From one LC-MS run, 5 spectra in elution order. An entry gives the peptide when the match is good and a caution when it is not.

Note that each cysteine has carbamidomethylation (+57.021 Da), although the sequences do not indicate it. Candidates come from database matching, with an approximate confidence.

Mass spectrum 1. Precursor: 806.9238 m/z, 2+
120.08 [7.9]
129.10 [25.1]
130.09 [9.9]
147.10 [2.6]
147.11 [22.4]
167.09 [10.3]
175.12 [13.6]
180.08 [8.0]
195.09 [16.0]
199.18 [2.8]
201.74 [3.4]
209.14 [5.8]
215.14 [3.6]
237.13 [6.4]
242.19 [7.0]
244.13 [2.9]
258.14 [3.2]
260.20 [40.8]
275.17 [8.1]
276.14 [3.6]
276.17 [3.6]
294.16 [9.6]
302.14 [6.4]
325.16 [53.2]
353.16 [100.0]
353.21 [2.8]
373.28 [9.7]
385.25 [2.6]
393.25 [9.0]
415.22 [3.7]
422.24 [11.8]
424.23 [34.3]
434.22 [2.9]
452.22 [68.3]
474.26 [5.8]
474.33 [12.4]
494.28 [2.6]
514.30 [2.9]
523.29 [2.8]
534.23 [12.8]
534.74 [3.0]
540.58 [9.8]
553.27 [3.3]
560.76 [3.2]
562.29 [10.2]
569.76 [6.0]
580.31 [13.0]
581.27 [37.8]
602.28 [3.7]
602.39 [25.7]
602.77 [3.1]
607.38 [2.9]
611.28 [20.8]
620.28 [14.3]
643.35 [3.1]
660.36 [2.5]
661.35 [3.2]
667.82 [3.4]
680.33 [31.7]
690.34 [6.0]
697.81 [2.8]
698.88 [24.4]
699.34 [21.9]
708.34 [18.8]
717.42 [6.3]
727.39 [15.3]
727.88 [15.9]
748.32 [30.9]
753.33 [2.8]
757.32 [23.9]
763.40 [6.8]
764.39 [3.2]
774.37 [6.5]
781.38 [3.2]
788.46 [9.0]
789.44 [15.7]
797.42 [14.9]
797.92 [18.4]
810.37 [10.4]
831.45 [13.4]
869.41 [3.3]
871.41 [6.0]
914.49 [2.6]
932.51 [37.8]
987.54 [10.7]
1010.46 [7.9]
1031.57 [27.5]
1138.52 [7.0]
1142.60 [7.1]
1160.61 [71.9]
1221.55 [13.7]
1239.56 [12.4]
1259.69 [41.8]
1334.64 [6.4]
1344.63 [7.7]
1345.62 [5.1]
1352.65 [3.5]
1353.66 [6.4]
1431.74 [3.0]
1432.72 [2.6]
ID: SAGHVEVTNDGATILK with an M+1 precursor (confidence 99%)
Theoretical neutral mass: 1610.8264 Da | Organism: Psylliodes chrysocephalus
Annotation:
129.10 y1-18
130.09 y1-17
147.11 y1
167.09 internal-GH-28
195.09 internal-GH
209.14 internal-HV-28
215.14 internal-TI
237.13 internal-HV
242.19 y2-18
260.20 y2
294.16 internal-GHV
325.16 a4
353.16 b4
373.28 y3
424.23 a5
434.22 b5-18
452.22 b5
474.33 y4
534.23 b11(2+)
553.27 a6
560.76 b12-18(2+)
569.76 b12(2+)
581.27 b6
602.39 y6
611.28 b13-18(2+)
620.28 b13(2+)
667.82 b14-18(2+)
680.33 b7
698.88 y13(2+)
717.42 y7
727.39 y14(2+)
781.38 b8
797.42 precursor-18(2+)
797.92 precursor-17(2+)
831.45 y8
914.49 y9-18
932.51 y9
1010.46 b10
1031.57 y10
1138.52 b12
1142.60 y11-18
1160.61 y11
1221.55 b13-18
1239.56 b13
1259.69 y12
1334.64 b14-18
1352.65 b14
1353.66 b14+i

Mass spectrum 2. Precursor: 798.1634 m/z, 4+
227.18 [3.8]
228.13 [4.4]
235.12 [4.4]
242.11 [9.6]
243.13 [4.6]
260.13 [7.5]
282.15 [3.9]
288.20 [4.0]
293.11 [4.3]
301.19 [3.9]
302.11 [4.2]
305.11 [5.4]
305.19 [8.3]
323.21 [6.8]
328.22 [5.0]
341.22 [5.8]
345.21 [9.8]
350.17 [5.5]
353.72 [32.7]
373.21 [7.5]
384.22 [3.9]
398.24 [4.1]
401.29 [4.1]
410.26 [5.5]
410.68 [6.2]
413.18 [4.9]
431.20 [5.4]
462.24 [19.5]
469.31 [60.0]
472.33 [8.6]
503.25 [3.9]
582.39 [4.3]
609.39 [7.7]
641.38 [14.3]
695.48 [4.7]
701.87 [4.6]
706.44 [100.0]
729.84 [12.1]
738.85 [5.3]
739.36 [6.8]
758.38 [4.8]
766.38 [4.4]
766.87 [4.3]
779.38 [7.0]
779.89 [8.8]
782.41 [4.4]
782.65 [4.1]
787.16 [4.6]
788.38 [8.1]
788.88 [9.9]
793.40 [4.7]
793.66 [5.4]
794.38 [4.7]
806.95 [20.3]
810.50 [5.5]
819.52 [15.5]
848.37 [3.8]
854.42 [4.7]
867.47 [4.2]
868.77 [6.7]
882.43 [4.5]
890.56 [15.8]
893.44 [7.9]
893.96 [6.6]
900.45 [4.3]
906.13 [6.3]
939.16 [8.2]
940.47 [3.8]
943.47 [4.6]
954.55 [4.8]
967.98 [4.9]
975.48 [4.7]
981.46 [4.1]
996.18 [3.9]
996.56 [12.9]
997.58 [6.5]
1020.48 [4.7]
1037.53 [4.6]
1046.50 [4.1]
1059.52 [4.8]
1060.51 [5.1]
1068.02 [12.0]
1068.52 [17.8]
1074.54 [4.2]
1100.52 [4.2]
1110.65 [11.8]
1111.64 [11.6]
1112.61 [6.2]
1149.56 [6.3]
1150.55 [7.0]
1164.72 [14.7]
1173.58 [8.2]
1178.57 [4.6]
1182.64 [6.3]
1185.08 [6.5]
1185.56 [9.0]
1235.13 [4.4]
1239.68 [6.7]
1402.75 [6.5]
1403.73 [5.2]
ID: TTGIVLDSGDGVTHTVPIYEGYALPHAILR with an aluminium ion in place of three protons (+23.958 Da) (unlocalised) (confidence 40%)
Annotation:
242.11 b3-18
260.13 b3
288.20 y2
305.19 y5(2+)
345.21 y6-17(2+)
353.72 y6(2+)
373.21 b4
401.29 y3
410.26 y7(2+)
503.25 internal-PIYE
609.39 y5
701.87 y12(2+)
706.44 y6
793.66 precursor-18(4+)
806.95 y14(2+)
819.52 y7
890.56 y8
1110.65 y10
1150.55 b22(2+)
1173.58 y21(2+)
1239.68 y11
1402.75 y12

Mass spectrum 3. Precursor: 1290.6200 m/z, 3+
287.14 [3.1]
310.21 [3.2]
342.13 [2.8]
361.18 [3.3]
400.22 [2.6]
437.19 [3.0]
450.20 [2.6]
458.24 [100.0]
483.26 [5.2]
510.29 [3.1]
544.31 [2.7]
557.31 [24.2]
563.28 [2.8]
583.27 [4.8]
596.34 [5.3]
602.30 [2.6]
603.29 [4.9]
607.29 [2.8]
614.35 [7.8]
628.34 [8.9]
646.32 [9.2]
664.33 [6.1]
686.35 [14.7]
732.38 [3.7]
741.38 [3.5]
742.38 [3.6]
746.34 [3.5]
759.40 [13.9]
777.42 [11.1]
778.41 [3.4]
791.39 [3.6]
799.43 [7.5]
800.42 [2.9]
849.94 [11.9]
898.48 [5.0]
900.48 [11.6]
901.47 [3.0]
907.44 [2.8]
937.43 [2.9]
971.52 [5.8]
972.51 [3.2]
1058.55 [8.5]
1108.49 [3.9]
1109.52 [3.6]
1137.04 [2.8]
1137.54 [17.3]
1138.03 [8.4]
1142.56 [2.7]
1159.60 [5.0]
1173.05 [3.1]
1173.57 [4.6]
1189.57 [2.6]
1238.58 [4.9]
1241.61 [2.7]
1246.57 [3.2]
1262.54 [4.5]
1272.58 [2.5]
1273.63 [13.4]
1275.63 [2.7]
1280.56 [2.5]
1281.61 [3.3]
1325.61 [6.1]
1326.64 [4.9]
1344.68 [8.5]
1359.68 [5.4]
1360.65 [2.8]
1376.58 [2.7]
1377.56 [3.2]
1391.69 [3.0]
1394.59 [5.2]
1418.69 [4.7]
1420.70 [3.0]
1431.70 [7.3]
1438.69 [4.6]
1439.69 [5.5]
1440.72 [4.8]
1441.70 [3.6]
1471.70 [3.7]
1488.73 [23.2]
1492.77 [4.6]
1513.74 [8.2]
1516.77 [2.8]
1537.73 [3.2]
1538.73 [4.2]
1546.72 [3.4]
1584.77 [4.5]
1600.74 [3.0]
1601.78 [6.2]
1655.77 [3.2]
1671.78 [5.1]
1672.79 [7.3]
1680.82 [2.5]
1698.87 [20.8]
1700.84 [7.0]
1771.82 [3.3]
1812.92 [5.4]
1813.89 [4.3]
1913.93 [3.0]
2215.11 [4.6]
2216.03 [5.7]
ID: LTISQAYPEDAGIYTCTATN[Deamidated]PIGSANTSATLEVPGER (confidence 65%); alternatively LTISQAYPEDAGIYTCTATNPIGSANTSATLEVPGER with an M+1 precursor (confidence 25%)
The 1 Da shift has two readings: isotope or deamidation.
Organism: Psylliodes chrysocephalus
Annotation for the first candidate:
287.14 y2-17
310.21 b3-18
342.13 internal-PED
361.18 y3
400.22 y7(2+)
450.20 internal-SQAY
458.24 y4
557.31 y5
583.27 internal-PEDAGI
596.34 b6-18
614.35 b6
664.33 y13-17(2+)
686.35 y6
759.40 b7-18
777.42 b7
799.43 y7
849.94 y17(2+)
900.48 y8
907.44 y18(2+)
971.52 y9
1058.55 y10
1159.60 y11
1189.57 b11
1273.63 y12
1344.68 y13
1359.68 b13
1431.70 y14
1471.70 y15-17
1488.73 y15
1584.77 y16-17
1655.77 y32-17(2+)
1698.87 y17
1771.82 y34(2+)
1813.89 y18

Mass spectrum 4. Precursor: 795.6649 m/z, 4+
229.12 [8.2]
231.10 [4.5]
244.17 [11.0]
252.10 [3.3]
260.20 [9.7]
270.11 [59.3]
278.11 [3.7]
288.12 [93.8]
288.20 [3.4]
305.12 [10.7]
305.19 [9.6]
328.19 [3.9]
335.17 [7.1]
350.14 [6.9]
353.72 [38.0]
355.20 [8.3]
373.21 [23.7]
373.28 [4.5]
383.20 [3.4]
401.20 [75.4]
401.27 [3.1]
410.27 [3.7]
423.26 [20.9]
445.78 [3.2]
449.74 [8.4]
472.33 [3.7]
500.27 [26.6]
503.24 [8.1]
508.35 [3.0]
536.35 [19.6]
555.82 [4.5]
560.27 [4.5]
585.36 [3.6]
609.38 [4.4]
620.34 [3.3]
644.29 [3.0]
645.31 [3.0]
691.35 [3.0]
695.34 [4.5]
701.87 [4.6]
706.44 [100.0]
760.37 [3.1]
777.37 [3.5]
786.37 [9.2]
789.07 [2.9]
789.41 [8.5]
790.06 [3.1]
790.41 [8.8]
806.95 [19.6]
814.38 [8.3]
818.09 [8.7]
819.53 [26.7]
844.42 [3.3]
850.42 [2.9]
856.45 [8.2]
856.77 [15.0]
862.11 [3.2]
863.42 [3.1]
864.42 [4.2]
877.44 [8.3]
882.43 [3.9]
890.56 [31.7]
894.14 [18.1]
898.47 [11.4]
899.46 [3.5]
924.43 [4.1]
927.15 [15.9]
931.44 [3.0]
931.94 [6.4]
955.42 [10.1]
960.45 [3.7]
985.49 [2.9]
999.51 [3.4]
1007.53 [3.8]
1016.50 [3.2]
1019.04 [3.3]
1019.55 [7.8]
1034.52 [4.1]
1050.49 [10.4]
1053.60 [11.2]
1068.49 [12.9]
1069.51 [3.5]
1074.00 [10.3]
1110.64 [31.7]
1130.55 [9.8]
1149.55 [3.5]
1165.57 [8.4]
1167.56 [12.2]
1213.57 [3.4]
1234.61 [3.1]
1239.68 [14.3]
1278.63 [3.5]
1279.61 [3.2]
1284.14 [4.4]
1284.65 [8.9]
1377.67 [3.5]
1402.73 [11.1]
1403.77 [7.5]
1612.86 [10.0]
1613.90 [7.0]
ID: [Formyl]-TTGIVLDSGDGVSHTVPIYEGYALPHAILR (confidence 85%)
Theoretical neutral mass: 3178.6299 Da
Annotation:
229.12 internal-LD
231.10 b2
270.11 b3-18
288.12 b3
288.20 y2
305.19 y5(2+)
328.19 internal-VLD
350.14 internal-YEG
353.72 y6(2+)
373.21 a4
383.20 b4-18
401.20 b4
410.27 y7(2+)
445.78 y8(2+)
472.33 y4
500.27 b5
555.82 y10(2+)
560.27 internal-PIYEG
609.38 y5
620.34 y11(2+)
701.87 y12(2+)
706.44 y6
789.07 y22(3+)
806.95 y14(2+)
818.09 y23(3+)
819.53 y7
856.45 y24(3+)
890.56 y8
894.14 y25(3+)
927.15 y26(3+)
1019.04 y18(2+)
1019.55 y18(2+)+i
1053.60 y9
1110.64 y10
1239.68 y11
1284.14 y24(2+)
1284.65 y24(2+)+i
1402.73 y12
1612.86 y14

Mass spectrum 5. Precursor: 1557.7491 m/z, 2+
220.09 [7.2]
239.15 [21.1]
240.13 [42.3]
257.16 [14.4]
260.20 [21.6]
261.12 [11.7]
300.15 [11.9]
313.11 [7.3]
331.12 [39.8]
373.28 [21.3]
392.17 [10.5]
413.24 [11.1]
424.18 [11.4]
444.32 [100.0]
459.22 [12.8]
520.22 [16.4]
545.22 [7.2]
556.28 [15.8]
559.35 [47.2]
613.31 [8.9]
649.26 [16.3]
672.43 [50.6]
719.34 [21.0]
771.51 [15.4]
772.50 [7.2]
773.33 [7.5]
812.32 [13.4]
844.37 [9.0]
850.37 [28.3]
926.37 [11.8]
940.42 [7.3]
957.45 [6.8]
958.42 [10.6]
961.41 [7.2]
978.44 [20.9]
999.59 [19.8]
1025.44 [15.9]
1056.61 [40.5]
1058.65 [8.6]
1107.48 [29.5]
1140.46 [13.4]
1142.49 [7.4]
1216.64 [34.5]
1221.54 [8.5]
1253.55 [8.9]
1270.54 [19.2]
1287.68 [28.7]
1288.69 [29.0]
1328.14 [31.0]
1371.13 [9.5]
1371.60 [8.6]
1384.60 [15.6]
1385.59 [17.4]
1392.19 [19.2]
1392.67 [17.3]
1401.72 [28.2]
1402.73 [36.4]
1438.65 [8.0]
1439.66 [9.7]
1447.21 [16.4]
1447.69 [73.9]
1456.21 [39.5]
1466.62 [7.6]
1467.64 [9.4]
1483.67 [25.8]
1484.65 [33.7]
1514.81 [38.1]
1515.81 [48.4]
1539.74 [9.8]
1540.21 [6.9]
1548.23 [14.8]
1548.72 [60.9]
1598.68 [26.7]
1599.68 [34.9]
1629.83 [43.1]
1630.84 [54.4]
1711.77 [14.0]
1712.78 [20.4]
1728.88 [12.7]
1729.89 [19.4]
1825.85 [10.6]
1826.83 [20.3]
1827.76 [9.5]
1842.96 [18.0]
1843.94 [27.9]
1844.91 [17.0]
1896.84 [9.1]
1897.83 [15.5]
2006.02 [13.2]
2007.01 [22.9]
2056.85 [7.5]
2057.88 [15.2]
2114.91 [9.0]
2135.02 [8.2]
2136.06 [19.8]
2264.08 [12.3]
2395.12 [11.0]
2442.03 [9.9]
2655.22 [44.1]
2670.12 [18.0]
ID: SDQKPYMQEYNVDLN[Deamidated]ACGPMVLDALIK with an M+1 precursor (confidence 90%)
Theoretical neutral mass: 3112.4555 Da | Organism: Psylliodes chrysocephalus
Annotation:
257.16 internal-QK
260.20 y2
261.12 internal-PY
300.15 internal-LN[Deamidated]A
313.11 b3-18
331.12 b3
373.28 y3
392.17 internal-PYM
413.24 internal-LDAL
444.32 y4
459.22 b4
556.28 b5
559.35 y5
672.43 y6
719.34 b6
771.51 y7
850.37 b7
940.42 b16-18(2+)
961.41 b8-17
978.44 b8
999.59 y9
1056.61 y10
1107.48 b9
1216.64 y11
1221.54 b21(2+)
1270.54 b10
1287.68 y12
1288.69 y12+i
1328.14 y23(2+)
1384.60 b11
1385.59 b11+i
1392.19 y24(2+)
1402.73 y13
1447.21 y25-18(2+)
1447.69 y25-17(2+)
1456.21 y25(2+)
1466.62 b12-17
1467.64 b12-17+i
1483.67 b12
1515.81 y14
1548.23 precursor-18(2+)
1548.72 precursor-17(2+)
1598.68 b13
1599.68 b13+i
1630.84 y15
1711.77 b14
1712.78 b14+i
1729.89 y16
1843.94 y17
1897.83 b16
2007.01 y18
2057.88 b17
2114.91 b18
2136.06 y19
2264.08 y20
2395.12 y21
2442.03 b21
2655.22 y23
2670.12 b23

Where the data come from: The sample was sourced from Psylliodes chrysocephalus. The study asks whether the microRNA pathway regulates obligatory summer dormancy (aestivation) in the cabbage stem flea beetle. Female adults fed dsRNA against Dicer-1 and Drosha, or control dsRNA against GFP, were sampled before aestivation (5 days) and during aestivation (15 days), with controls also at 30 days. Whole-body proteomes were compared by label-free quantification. The sample: material: whole body, adult females (pool of 4). Digest: trypsin. Spectra from Q Exactive, fragmentation method HCD.